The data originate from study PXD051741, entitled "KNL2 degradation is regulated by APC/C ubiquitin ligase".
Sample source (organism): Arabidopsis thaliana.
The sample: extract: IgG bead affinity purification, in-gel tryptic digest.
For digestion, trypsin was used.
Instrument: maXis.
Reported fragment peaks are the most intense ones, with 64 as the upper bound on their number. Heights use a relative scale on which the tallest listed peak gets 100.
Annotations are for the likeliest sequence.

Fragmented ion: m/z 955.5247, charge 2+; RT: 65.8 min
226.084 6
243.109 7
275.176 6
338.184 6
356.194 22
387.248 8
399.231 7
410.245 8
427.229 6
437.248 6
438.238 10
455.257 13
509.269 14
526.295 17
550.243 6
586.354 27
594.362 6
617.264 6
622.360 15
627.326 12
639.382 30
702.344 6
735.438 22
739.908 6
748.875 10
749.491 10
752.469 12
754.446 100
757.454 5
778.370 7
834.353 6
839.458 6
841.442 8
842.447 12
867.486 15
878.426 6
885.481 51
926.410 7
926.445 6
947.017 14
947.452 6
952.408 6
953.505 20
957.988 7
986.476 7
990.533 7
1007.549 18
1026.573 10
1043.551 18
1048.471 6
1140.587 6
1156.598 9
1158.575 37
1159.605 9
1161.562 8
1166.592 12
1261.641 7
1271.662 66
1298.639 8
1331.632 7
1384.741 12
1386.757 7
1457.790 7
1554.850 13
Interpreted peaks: y3 +AGK 275.18, y6 +PTL 586.35, y8 +PA 754.45, y9 +M 885.48, y11 +SA 1043.55, y12 +D 1158.58, y13 +L 1271.66, y14 +I 1384.74, y16 +VA 1554.85, b2 +QN 243.11, b3 +I 356.19, b4 +V 455.26, b5 +A 526.30, b6 +I 639.38, b7 +L 752.47, b8 +D 867.49, b11 +SAM 1156.60, y12-H2O 1140.59, y13-H2O 2+ 627.33, b2-NH3 226.08, b3-H2O 338.18, b4-H2O 437.25, b4-NH3 438.24, b5-NH3 509.27, b6-NH3 622.36, b7-NH3 735.44, b10-H2O 1007.55, precursor-NH3 2+ 947.02
Candidate peptides:
1. QNIVAILDSAMPAPTLAGK (confidence 99%)
Monoisotopic mass: 1909.0343 Da
Backbone bonds with an ion: 11 of 18
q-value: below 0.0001
Observed mass: 1909.035 Da
Residues the ladder does not order: Q1-N2, S9-A10, P12-A13, P14-L16, A17-K19